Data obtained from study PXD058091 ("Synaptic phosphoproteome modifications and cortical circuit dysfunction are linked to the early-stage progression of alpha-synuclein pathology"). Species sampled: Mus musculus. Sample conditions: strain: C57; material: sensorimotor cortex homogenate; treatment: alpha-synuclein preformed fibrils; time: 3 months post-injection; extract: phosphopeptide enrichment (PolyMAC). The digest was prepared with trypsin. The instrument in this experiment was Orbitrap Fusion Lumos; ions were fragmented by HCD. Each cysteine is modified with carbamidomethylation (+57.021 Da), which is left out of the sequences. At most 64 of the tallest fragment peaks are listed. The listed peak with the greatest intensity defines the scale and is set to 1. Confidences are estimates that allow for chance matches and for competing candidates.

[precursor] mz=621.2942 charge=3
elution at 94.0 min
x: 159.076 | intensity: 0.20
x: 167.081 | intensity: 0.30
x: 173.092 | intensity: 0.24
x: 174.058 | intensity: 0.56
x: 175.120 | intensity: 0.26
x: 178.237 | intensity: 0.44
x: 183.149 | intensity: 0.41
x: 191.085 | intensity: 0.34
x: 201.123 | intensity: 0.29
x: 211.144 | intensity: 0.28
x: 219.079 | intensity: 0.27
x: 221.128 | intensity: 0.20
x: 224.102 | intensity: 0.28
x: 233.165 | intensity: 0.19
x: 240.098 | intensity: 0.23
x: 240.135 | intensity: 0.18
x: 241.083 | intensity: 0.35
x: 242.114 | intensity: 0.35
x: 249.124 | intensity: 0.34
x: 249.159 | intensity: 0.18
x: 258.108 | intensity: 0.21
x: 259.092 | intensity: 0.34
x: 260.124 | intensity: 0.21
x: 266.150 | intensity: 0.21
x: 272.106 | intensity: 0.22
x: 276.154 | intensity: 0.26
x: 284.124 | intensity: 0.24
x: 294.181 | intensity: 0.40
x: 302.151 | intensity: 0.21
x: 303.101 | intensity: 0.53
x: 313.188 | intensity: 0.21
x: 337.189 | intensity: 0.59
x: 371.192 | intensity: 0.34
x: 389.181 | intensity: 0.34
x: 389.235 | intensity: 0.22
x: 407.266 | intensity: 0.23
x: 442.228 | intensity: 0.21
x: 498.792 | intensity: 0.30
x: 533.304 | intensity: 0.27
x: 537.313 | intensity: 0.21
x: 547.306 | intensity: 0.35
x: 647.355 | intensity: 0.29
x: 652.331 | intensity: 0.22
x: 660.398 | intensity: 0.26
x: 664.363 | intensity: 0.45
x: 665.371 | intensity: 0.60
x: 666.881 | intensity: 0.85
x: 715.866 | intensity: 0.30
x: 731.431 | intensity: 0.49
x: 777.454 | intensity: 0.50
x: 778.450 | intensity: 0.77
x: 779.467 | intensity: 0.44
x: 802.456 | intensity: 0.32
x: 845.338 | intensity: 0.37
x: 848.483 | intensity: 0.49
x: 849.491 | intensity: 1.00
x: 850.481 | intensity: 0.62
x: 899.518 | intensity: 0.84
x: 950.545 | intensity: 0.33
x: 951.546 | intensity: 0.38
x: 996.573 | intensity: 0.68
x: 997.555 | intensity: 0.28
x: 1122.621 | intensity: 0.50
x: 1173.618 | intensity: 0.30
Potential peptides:
#1 [+42.0106]-MEEPLGS[+79.9663]PPAALSALEK | 99%
PTMs: acetylation on the N-terminus and phosphorylation on S7
Elemental formula: C78H129N18O30PS
Monoisotopic mass: 1860.8580 Da
Precursor mass error: +1.5 ppm
Cleavages seen: 11 of 16
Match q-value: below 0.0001
Protein: RILP-like protein 1 (Rilpl1, Q9JJC6)
Residues: 1-17
Organism: Mus musculus
Measured neutral mass: 1860.861 Da
Fragment matches: {"b1": 174.058, "PAA internal": 240.135, "PPA internal": 266.150, "y2": 276.154, "b2": 303.101, "PPAA internal": 337.189, "y3": 389.235, "y10++": 498.792, "y11-H3PO4++": 533.304, "y5": 547.306, "y6": 660.398, "y14-H3PO4++": 666.881, "y14++": 715.866, "y7": 731.431, "y8": 802.456, "y9": 899.518, "y10": 996.573, "y12-H3PO4": 1122.621}